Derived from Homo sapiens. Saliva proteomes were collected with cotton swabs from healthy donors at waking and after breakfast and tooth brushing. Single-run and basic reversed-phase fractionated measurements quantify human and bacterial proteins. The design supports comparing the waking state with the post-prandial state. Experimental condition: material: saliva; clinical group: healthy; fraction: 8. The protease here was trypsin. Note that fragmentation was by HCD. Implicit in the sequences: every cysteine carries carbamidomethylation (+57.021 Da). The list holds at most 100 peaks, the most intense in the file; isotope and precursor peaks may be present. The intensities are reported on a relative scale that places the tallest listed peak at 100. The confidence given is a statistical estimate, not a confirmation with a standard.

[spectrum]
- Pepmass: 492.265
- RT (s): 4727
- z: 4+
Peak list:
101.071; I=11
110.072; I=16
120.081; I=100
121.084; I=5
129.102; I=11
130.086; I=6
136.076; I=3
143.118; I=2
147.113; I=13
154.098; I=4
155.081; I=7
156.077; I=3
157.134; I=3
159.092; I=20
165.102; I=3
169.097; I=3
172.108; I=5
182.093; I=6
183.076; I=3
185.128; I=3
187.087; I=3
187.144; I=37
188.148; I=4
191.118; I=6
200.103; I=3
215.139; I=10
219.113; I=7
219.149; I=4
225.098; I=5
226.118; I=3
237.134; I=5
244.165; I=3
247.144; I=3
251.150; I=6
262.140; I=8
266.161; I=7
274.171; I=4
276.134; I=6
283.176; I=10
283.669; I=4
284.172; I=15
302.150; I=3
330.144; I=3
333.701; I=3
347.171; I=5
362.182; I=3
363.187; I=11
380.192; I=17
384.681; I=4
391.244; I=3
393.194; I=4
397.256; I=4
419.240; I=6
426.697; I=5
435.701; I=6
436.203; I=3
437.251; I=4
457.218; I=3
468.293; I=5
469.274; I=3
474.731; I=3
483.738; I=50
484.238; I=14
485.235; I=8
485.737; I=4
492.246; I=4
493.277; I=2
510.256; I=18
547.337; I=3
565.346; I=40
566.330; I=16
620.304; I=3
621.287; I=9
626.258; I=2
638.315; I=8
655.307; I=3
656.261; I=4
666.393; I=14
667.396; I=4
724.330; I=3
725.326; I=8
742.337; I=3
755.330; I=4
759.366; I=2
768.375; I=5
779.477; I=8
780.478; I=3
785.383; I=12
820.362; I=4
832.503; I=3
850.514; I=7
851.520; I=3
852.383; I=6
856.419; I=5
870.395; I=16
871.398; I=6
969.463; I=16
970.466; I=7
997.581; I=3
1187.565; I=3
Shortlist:
- TLSHSESQVFALTPALHK, confident
Mods: none
Formula: C88H140N24O27
Backbone bonds with an ion: 13 of 17
Precursor neutral mass: 1965.031 Da
Order not fixed by the main ion series: T1-L2, S3-E6
Marked peaks:
* 147.113 = y1
* 284.172 = y2
* 397.256 = y3
* 468.293 = y4
* 565.346 = y5
* 283.176 = y5++
* 666.393 = y6
* 333.701 = y6++
* 779.477 = y7
* 850.514 = y8
* 997.581 = y9
* 215.139 = b2
* 655.307 = b6
* 742.337 = b7
* 870.395 = b8
* 435.701 = b8++
* 969.463 = b9
* 485.235 = b9++
* 1187.565 = b11
* 129.102 = y1-H2O
* 130.086 = y1-NH3
* 266.161 = y2-H2O
* 832.503 = y8-H2O
* 724.330 = b7-H2O
* 852.383 = b8-H2O
* 426.697 = b8-H2O++
* 187.144 = a2
* 157.134 = internal-AL-CO
* 169.097 = internal-PA
* 185.128 = internal-AL
* 191.118 = internal-FA-CO
* 219.113 = internal-FA
* 219.149 = internal-VF-CO
* 225.098 = internal-SH
* 247.144 = internal-VF
* 251.150 = internal-LH
* 419.240 = internal-PALH
* 101.071 = Imm-Q
* 110.072 = Imm-H
* 120.081 = Imm-F
* 121.084 = Imm-F M+1
* 188.148 = a2 M+1
* 436.203 = b8++ M+1
* 485.737 = b9++ M+1
* 667.396 = y6 M+1
* 780.478 = y7 M+1
* 851.520 = y8 M+1
* 871.398 = b8 M+1
* 970.466 = b9 M+1